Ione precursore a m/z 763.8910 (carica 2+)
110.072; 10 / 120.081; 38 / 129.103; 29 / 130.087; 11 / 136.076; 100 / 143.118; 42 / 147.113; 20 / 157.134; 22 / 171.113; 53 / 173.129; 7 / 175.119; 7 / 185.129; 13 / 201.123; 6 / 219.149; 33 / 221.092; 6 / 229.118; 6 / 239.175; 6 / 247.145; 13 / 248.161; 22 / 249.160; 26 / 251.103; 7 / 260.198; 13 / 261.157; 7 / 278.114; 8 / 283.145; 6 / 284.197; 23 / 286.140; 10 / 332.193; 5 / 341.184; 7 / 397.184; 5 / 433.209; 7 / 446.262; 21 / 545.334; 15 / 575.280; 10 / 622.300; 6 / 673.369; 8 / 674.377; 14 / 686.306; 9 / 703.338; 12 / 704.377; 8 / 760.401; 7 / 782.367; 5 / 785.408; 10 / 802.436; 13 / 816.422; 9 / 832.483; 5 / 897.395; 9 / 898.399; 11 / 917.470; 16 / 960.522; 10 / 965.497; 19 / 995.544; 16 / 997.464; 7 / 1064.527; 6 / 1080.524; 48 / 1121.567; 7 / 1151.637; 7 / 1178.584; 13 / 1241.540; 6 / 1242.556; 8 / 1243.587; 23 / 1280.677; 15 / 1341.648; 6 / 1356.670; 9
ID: AVLYN[+0.9840]YQEVGELK (confident, 99%)
Modified residues: deamidation on N5
Calculated monoisotopic mass: 1525.7664 Da
Bond coverage: 10 of 12
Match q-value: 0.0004
Precursor neutral mass: 1525.767 Da
Order not shown by the fragments: A1-V2, G10-E11
Peak identities:
y1-H2O 129.103
y1-NH3 130.087
Y immonium 136.076
a2 143.118
y1 147.113
b2 171.113
internal EV-CO 201.123
internal EV 229.118
y2 260.198
b3 284.197
internal EVG 286.140
y4 446.262
y5 545.334
y10++ 622.300
y6 674.377
y7-NH3 785.408
y7 802.436
y8 965.497
y9 1080.524
y10 1243.587
y11 1356.670

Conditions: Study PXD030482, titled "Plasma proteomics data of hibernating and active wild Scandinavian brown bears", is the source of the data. The material is from Ursus arctos arctos. The sample: material: blood plasma (EDTA); extract: 50K MWCO filter permeate. The protein sample was treated with trypsin for digestion. Fragment spectra were generated by HCD and measured on Q Exactive HF.